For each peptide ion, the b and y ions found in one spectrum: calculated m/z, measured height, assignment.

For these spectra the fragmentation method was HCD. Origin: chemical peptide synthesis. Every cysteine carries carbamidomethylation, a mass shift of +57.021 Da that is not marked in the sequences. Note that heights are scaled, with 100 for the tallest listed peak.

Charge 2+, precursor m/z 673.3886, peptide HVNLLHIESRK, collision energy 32
m/z 147.11 | rel 7 | label y1
m/z 237.13 | rel 67 | label b2
m/z 351.18 | rel 14 | label b3
m/z 390.25 | rel 19 | label y3
m/z 464.26 | rel 22 | label b4
m/z 519.29 | rel 7 | label y4
m/z 555.32 | rel 14 | label y9++
m/z 577.35 | rel 25 | label b5
m/z 600.34 | rel 6 | label b10++
m/z 604.86 | rel 23 | label y10++
m/z 632.37 | rel 11 | label y5
m/z 714.40 | rel 6 | label b6
m/z 769.43 | rel 56 | label y6
m/z 827.49 | rel 7 | label b7
m/z 882.52 | rel 34 | label y7
m/z 956.53 | rel 9 | label b8
m/z 995.60 | rel 18 | label y8
m/z 1109.64 | rel 100 | label y9
m/z 1208.71 | rel 18 | label y10

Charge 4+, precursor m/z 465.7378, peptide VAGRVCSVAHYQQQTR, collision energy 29
m/z 171.11 | rel 3 | label b2
m/z 175.12 | rel 1 | label y1
m/z 404.23 | rel 1 | label y3
m/z 412.21 | rel 1 | label y6++
m/z 480.74 | rel 5 | label y7++
m/z 516.25 | rel 2 | label y8++
m/z 532.28 | rel 3 | label y4
m/z 563.95 | rel 38 | label y14+++
m/z 587.63 | rel 100 | label y15+++
m/z 609.30 | rel 1 | label y10++
m/z 660.34 | rel 6 | label y5
m/z 689.32 | rel 1 | label y11++
m/z 730.37 | rel 4 | label b7
m/z 823.41 | rel 8 | label y6
m/z 960.46 | rel 2 | label y7

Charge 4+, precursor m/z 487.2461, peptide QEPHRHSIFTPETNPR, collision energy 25
m/z 175.12 | rel 2 | label y1
m/z 244.13 | rel 3 | label y4++
m/z 258.11 | rel 3 | label b2
m/z 272.17 | rel 17 | label y2
m/z 357.18 | rel 37 | label y6++
m/z 378.19 | rel 2 | label b9+++
m/z 386.21 | rel 13 | label y3
m/z 407.71 | rel 1 | label y7++
m/z 411.88 | rel 6 | label b10+++
m/z 436.71 | rel 3 | label b7++
m/z 481.24 | rel 3 | label y8++
m/z 487.26 | rel 100 | label y4
m/z 493.25 | rel 9 | label b8++
m/z 566.79 | rel 23 | label b9++
m/z 616.30 | rel 9 | label y5
m/z 617.31 | rel 42 | label b10++
m/z 713.36 | rel 12 | label y6
m/z 730.36 | rel 7 | label b12++